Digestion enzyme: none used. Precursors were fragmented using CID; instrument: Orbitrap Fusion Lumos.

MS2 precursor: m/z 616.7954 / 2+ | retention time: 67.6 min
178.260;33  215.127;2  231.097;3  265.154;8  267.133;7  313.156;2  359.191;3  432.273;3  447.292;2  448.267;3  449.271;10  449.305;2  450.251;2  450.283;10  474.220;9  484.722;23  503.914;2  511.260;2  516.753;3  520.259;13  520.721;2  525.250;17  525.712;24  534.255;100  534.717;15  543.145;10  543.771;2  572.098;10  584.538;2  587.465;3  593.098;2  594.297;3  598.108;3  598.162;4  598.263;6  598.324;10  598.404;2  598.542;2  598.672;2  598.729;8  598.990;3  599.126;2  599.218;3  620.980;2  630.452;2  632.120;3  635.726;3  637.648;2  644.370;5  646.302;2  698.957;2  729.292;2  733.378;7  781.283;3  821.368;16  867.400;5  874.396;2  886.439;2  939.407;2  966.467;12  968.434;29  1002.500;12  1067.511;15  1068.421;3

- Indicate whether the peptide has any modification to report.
  None to report.

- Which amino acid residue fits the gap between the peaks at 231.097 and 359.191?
  The peaks are 128.094 apart, matching lysine (K) with residue mass 128.095.

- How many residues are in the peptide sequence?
  Peptide length = 10 residues.

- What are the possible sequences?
  TEKDPSYFVF
Estimated confidence: 99%

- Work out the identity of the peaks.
  * 231.097 = b2
* 265.154 = y2
* 359.191 = b3
* 474.220 = b4
* 484.722 = b8++
* 525.250 = b9-H2O++
* 534.255 = b9++
* 821.368 = b7
* 874.396 = y7
* 968.434 = b8
* 1002.500 = y8
* 1067.511 = b9